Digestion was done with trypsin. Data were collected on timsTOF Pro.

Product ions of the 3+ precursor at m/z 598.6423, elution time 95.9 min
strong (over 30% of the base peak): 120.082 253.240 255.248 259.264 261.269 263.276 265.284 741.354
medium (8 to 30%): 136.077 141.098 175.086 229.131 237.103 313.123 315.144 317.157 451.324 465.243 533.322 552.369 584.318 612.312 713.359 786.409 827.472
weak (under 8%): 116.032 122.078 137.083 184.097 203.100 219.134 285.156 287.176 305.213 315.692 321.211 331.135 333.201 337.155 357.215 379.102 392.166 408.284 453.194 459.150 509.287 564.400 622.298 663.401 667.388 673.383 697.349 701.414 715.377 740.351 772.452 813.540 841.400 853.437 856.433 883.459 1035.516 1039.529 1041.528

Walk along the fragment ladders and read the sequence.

Precursor: m/z 598.6423; charge: 3+; neutral mass: 1792.905 Da.

y ladder from the C-terminus, baseline water + proton = 19.018:
y1 451.324: +432.306 = K(+304.21)
y2 552.369: +101.045 = T
y3 667.388: +115.019 = D
The gap from the last y ion to the whole peptide (MH+) is 1126.52, which corresponds to a gap, left open

b ladder, starting at 1.007 for a proton, read from the N-terminus:
b1 465.243: +464.236 = C(+57.02) with the terminal +304.21
b2 612.312: +147.069 = F
b3 741.354: +129.042 = E

Between the cleavages of b 741.354 and y 667.388, by the precursor mass: 386.18 = a gap, left open

Partial sequence: (+304.21)-C(+57.02)FE{386.18}DTK(+304.21).

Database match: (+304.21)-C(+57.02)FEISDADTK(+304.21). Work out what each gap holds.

ISDA weighs 386.180, for the gap of 386.18.
Calculated mass 1792.916 Da; observed 1792.905 Da.

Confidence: 0.95
Peak assignments:
imm F 120.08
whole tag 305.21
y1 451.32
b1 465.24
y2 552.37
a2 584.32
b2 612.31
y3 667.39
a3 713.36
b3 741.35